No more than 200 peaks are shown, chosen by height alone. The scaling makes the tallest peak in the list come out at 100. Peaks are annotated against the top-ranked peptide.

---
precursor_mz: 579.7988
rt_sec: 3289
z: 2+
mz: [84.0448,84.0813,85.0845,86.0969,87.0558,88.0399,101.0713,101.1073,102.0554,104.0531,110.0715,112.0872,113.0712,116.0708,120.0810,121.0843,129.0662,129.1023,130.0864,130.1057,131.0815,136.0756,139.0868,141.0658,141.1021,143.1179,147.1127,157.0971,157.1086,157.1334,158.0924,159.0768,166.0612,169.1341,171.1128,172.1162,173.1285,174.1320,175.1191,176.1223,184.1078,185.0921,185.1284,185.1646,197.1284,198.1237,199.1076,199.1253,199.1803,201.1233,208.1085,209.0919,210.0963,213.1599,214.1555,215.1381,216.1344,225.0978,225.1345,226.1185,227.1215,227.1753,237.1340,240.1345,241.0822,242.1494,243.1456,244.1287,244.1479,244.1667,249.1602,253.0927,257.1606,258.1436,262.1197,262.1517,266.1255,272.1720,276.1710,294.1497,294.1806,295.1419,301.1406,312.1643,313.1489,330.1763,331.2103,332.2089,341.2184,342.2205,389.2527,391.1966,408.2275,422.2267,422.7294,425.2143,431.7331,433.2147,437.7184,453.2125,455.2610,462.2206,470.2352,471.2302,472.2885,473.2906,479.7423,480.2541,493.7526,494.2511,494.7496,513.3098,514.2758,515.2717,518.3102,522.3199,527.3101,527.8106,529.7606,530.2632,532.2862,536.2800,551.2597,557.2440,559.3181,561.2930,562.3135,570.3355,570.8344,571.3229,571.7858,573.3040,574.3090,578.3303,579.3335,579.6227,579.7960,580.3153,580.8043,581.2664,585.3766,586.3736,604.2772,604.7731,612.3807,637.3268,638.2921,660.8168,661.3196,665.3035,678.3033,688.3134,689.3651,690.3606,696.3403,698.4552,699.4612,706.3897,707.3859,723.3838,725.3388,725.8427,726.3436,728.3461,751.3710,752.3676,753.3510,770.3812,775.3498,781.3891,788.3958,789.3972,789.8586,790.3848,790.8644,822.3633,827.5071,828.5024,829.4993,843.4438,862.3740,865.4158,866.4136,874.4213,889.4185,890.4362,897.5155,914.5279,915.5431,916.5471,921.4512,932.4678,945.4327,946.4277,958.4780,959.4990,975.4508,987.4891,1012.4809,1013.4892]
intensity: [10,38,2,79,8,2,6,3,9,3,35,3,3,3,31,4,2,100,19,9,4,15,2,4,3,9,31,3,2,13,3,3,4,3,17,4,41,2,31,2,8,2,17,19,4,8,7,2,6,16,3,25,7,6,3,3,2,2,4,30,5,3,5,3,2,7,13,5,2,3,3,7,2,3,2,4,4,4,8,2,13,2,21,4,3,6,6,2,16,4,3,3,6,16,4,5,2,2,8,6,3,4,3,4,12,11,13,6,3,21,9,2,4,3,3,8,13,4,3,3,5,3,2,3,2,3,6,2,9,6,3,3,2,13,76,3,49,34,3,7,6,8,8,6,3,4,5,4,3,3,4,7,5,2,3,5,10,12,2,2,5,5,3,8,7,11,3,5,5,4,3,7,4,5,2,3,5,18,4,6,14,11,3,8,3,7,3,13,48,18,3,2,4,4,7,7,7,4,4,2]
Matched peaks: 84.0448 immonium Q-NH3, 84.0813 immonium K-NH3, 85.0845 immonium K-NH3 M+1, 86.0969 immonium L/I, 87.0558 immonium N, 88.0399 immonium D, 101.0713 immonium Q, 101.1073 immonium K, 110.0715 immonium H, 120.0810 immonium F, 121.0843 immonium F M+1, 129.1023 y1-H2O, 130.0864 y1-NH3, 130.1057 y1-H2O M+1, 147.1127 y1, 173.1285 a2, 174.1320 a2 M+1, 201.1233 b2, 276.1710 y2-H2O, 294.1806 y2, 391.1966 y3-NH3, 408.2275 y3, 422.2267 y7++, 422.7294 y7++ M+1, 425.2143 a4, 433.2147 b8++, 453.2125 b4, 471.2302 y8-NH3++, 479.7423 y8++, 536.2800 y9++, 561.2930 y5-NH3, 579.7960 p++, 638.2921 b6, 689.3651 y6-NH3, 706.3897 y6, 751.3710 b7, 843.4438 y7, 865.4158 b8, 866.4136 b8 M+1, 958.4780 y8, 1012.4809 b9, 1013.4892 b9 M+1
Sequence: SLDHQGINFK
ID confidence: 95%
PTMs: none
Elemental formula: C51H79N15O16
Monoisotopic mass: 1157.5829 Da
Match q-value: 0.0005
Neutral mass: 1157.583 Da
Further peaks fit a co-eluting peptide: NKSELLPTVR (2+, m/z 578.84): 175.1191 y1, 243.1456 b2, 330.1763 b3, 472.2885 y4, 698.4552 y6, 914.5279 y8

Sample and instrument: The study covers Homo sapiens and Mus musculus. Protein cleavage by trypsin. The mass spectrometer used for acquisition was Q Exactive.